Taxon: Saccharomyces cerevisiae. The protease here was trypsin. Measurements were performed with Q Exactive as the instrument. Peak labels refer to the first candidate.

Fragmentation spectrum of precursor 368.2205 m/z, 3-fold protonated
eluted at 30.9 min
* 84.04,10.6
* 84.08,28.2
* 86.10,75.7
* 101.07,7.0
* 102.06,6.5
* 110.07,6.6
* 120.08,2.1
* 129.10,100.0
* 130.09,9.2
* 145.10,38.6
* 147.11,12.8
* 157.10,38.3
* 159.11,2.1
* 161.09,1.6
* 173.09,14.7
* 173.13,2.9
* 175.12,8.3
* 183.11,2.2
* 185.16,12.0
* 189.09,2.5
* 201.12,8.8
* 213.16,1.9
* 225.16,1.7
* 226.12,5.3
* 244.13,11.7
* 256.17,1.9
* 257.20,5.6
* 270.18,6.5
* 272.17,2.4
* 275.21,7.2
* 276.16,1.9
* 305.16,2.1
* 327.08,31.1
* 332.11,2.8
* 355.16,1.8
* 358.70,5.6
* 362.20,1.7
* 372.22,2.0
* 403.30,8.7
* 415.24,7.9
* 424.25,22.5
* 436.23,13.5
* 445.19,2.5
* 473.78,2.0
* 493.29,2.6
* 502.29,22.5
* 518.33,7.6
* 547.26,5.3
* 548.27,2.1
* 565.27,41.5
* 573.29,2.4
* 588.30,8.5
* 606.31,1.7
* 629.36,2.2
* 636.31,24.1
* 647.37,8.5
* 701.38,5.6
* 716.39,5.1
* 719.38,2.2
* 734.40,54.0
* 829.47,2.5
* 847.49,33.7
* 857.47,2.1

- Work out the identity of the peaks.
  129.10 (a2), 86.10 (immonium L/I), 734.40 (y6), 157.10 (b2), 847.49 (y7), 84.08 (immonium K-NH3), 424.25 (y7^2), 502.29 (y9^2), 147.11 (y1), 185.16 (internal-VL-CO), 244.13 (internal-DK), 84.04 (immonium E-H2O), 130.09 (y1-NH3), 201.12 (internal-LS), 403.30 (y3), 647.37 (y5), 415.24 (y7-H2O^2), 518.33 (y4), 275.21 (y2), 102.06 (immonium E), 270.18 (internal-GVL), 257.20 (y2-H2O), 358.70 (y6-H2O^2), 716.39 (y6-H2O), 173.13 (internal-LS-CO), 332.11 (internal-SED), 493.29 (y9-H2O^2), 445.19 (internal-LSED), 829.47 (y7-H2O), 629.36 (y5-H2O), 183.11 (internal-LS-H2O), 473.78 (y8^2), 372.22 (internal-DKK), 256.17 (b3), 213.16 (internal-VL)

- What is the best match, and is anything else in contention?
  VGVLSEDKKK
Certainty: almost certain, 99%

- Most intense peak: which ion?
  The peak at m/z 129.10 is a2: the first 2 residues (VG), charge 1+, minus CO.

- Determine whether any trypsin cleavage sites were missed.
  The count is 2, after K8 and K9.

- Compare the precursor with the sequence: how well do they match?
  We calculate m/z 368.2204, so the error is +0.3 ppm.

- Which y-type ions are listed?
  y1, y2, y3, y4, y5, y6, y7, y8 and y9.